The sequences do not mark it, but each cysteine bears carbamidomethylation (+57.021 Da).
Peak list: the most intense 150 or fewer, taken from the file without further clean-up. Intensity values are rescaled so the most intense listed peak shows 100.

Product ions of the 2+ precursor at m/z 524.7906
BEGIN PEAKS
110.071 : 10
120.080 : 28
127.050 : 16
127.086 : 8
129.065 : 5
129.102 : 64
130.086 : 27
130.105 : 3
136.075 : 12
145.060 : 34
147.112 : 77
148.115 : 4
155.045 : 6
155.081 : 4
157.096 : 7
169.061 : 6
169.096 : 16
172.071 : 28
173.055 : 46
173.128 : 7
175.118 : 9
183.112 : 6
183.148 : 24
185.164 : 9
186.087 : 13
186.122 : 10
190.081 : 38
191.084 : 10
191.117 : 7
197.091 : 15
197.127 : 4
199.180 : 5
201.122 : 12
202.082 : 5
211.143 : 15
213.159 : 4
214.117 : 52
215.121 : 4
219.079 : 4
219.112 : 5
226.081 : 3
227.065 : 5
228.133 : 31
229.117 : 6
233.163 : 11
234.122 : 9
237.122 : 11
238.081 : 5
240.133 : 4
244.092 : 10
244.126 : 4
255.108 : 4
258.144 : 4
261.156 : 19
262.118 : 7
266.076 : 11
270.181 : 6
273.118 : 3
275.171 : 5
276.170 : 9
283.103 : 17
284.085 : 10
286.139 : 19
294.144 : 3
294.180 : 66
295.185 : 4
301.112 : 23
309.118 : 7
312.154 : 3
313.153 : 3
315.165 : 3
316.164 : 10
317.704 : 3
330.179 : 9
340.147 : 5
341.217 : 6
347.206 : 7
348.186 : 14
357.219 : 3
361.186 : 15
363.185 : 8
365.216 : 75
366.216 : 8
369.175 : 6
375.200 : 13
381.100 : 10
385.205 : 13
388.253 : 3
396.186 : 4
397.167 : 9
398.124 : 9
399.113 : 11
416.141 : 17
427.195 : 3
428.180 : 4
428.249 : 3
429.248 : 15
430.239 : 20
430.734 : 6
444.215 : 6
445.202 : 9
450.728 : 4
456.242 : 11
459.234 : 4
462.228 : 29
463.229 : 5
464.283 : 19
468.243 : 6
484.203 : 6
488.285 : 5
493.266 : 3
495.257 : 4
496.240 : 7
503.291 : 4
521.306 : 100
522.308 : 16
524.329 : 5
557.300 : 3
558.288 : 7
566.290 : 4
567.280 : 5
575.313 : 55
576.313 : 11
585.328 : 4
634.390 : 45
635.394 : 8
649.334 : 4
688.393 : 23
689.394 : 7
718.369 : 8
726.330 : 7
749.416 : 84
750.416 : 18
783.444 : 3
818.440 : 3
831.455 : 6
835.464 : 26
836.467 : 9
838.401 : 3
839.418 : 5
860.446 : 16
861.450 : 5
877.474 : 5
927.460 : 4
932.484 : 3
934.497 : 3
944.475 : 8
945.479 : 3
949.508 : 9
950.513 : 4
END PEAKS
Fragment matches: 147.11 y1 | 129.10 y1-H2O | 575.31 y5 | 214.12 b2 | 462.23 y4 | 120.08 imm F | 130.09 y1-NH3 | 835.46 y7 | 688.39 y6 | 261.16 y2 | 197.09 b2-NH3 | 361.19 b3 | 348.19 y3 | 375.20 int(NFI) | 576.31 y5 13C | 186.12 a2 | 836.47 y7 13C | 445.20 y4-NH3 | 330.18 y3-H2O | 949.51 y8 | 558.29 y5-NH3 | 689.39 y6 13C | 341.22 int(IIN) | 444.22 y4-H2O | 488.29 int(NFII) | 463.23 y4 13C | 215.12 b2 13C | 148.12 y1 13C | 950.51 y8 13C | 244.13 y2-NH3 | 932.48 y8-NH3 | 557.30 y5-H2O | 818.44 y7-NH3 | 428.25 int(IINS) | 315.17 int(INS) | 130.11 y1-H2O 13C
Sequence: VNFIINSNK
Confidence in the match: confident
Calculated monoisotopic mass: 1047.5713 Da | Intensity explained: 30% | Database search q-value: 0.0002 | Observed mass: 1047.567 Da | Order taken from the database: none

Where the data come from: The proteins were cleaved with trypsin. These are HCD spectra acquired on Orbitrap Exploris 480.